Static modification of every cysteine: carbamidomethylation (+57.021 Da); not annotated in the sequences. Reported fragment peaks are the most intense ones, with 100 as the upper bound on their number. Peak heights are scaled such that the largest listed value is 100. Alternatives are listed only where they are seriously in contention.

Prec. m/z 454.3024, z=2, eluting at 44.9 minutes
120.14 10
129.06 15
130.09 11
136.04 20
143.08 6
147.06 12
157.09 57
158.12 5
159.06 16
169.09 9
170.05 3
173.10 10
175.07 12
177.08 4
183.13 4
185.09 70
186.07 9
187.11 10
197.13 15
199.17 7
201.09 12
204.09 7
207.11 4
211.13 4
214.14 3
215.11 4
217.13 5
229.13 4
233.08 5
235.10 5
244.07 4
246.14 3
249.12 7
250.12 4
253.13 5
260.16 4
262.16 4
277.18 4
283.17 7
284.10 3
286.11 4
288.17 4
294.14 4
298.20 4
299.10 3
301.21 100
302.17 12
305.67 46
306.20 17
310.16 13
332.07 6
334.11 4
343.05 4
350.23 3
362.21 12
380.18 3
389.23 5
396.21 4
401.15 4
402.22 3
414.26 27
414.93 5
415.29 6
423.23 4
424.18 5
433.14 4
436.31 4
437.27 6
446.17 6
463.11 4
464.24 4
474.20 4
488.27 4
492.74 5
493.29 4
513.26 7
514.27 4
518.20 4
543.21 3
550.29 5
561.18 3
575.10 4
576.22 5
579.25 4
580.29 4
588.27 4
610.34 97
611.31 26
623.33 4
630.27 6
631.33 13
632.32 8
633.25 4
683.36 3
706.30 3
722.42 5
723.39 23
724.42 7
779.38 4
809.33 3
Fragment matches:
147.06  y1
204.09  y2
301.21  y3
414.26  y4
513.26  y5
610.34  y6
305.67  y6++
723.39  y7
362.21  y7++
185.09  b2
298.20  b3
129.06  y1-H2O
187.11  y2-NH3
283.17  y3-H2O
157.09  a2
611.31  y6 13C
724.42  y7 13C
Candidate: AIIPVLPGK 0.99
PTMs: none
Elemental formula: C44H78N10O10
Theoretical neutral mass: 906.5902 Da
Precursor mass error: +0.0 ppm
Explained intensity: 53%
Bond coverage: 7 of 8
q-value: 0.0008

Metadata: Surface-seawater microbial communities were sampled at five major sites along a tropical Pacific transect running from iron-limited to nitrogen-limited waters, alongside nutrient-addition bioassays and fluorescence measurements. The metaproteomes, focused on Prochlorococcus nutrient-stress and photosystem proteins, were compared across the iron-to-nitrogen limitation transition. Sample conditions: organism: marine plankton community; material: filtered near-surface seawater particles. Proteins were proteolysed with trypsin. Note that the instrument was Orbitrap Fusion. Low-resolution MS/MS; allow 0.5 m/z on fragment masses.